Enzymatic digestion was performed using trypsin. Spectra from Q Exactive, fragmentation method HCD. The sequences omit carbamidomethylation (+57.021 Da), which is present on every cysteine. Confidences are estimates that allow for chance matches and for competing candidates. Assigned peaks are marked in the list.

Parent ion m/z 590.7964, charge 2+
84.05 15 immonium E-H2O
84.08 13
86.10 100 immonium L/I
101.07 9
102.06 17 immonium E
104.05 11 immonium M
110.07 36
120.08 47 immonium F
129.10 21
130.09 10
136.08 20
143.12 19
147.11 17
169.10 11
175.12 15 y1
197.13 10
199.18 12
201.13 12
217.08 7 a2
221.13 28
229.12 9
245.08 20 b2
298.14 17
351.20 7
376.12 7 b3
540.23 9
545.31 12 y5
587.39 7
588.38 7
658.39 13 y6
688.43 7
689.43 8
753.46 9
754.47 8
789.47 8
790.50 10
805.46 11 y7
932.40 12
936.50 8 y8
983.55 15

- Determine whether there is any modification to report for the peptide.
  Nope.

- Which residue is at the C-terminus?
  R, arginine.

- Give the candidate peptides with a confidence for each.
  {"DEMFLAGEIR": "99%"}